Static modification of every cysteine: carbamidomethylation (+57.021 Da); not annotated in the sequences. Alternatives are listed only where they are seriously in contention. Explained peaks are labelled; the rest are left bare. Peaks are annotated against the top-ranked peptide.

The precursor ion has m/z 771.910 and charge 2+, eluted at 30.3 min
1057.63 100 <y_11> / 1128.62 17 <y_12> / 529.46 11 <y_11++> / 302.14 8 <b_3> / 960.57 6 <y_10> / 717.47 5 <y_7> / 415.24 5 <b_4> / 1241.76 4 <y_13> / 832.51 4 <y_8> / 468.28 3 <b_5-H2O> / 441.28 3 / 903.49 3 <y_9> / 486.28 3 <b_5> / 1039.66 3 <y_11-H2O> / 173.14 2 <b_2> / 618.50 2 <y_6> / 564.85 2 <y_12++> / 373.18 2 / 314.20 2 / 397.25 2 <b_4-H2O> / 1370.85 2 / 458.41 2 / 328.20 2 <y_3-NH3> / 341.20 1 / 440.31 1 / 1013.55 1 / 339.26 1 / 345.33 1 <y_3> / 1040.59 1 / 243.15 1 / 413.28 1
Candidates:
1. TAELAPGADVTTAGLR, 99%
Mods: none
Chemical formula: C65H111N19O24
Intensity explained: 91%
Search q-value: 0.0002

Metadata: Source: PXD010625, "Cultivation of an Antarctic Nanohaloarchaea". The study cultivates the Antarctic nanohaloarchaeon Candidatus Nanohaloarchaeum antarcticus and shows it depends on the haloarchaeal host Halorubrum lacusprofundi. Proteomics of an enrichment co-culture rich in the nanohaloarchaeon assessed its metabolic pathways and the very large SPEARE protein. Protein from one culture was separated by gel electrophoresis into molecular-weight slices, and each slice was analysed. Conditions of this sample: run type: fraction series; organism: Candidatus Nanohaloarchaeum antarcticus with Halorubrum lacusprofundi (enrichment co-culture); material: cells (whole cell protein extract); extract: SDS-PAGE gel slice, in-gel trypsin digest; fraction: gel slice 95-175 kDa. Cleaved with trypsin. The peptides were measured on Orbitrap Fusion Lumos. Fragment tolerance: 0.5 m/z.